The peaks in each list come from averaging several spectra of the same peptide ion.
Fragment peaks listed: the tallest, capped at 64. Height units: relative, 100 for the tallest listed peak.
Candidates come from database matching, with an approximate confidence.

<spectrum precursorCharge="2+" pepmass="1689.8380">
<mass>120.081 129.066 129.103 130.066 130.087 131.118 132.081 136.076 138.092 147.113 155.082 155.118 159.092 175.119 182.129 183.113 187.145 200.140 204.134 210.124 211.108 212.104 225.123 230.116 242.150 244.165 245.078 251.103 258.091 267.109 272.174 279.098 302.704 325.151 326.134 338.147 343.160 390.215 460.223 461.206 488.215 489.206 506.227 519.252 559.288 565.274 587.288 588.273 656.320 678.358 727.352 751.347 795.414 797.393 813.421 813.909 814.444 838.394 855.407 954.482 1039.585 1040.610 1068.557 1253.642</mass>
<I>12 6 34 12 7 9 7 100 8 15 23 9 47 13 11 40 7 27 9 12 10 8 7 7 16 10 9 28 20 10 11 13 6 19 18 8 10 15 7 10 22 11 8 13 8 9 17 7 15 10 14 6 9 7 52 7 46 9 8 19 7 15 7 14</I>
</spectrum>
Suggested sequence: KQVDYVPGTPC(cam)KPDQQNGIWIVQAHEWGK (probable, 90%)
Elemental formula: C152H228N42O44S; Theoretical neutral mass: 3377.6615 Da; From protein: Protein UshA (ushA, P07024); Residues the ladder does not order: K1-I19, W20-I21
Peak identities: y(1) = 147.113 | y(2) = 204.134 | y(3) = 390.215 | y(4) = 519.252 | y(5) = 656.320 | y(6) = 727.352 | y(7) = 855.407 | y(8) = 954.482 | y(10) = 1253.642 | y(1)-H2O = 129.103 | y(1)-NH3 = 130.087 | y(7)-NH3 = 838.394 | b(7)-NH3 = 813.421 | int(AHE) = 338.147 | int(QVD) = 343.160 | int(QVDY) = 506.227 | immonium Y = 136.076 | immonium W = 159.092

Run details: Sample organism: Escherichia coli. MS/MS fragmentation: HCD.